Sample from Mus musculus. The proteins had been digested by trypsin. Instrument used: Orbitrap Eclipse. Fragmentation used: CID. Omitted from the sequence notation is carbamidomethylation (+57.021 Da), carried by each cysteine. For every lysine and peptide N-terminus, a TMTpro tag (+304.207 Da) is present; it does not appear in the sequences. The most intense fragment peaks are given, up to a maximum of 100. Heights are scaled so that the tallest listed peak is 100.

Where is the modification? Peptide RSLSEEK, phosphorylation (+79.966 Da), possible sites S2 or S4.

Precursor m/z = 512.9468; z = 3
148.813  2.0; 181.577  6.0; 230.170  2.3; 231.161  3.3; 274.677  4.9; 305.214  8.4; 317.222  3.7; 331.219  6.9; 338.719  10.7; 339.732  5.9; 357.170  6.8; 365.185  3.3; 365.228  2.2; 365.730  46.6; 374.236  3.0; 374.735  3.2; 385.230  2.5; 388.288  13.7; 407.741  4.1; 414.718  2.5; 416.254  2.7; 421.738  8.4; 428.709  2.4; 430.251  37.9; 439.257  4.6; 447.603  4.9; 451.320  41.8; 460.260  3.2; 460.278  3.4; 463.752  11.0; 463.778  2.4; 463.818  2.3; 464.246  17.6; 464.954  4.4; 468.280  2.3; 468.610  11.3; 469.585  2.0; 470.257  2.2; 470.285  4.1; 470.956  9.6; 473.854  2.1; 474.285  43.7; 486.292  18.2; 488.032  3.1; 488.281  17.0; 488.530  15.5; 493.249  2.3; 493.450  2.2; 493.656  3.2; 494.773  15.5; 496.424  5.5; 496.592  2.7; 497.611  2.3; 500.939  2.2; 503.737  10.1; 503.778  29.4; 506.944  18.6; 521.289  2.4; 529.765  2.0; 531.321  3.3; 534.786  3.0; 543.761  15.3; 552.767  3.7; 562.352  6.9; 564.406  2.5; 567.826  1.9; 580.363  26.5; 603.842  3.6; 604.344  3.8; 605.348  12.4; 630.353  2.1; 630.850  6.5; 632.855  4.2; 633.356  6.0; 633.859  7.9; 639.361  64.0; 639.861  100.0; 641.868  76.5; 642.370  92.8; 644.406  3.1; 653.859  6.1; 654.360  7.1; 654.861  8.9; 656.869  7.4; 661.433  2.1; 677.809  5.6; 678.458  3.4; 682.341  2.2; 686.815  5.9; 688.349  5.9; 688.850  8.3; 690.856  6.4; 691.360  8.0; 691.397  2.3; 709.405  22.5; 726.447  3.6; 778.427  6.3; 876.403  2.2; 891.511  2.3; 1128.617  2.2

Site assignment: S4 (RSLS[Phospho]EEK). Take b2^2 at 274.677, b3^2 at 331.219 and y4 at 876.403: this evidence fits S4 and not S2.

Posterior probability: 0.90
Could also be: RSIS[Phospho]EEK - 0.05
Annotation (first sequence): 451.32 = y1, 580.36 = y2, 709.41 = y3, 876.40 = y4, 231.16 = b1^2, 274.68 = b2^2, 661.43 = b3, 331.22 = b3^2, 414.72 = b4^2, 543.76 = b6^2, 562.35 = y2-18, 691.40 = y3-18, 778.43 = y4-98, 891.51 = y5-98, 531.32 = b2-17, 644.41 = b3-17, 365.73 = b4-98^2, 430.25 = b5-98^2, 494.77 = b6-98^2, 506.94 = prec-18^3, 305.21 = whole tag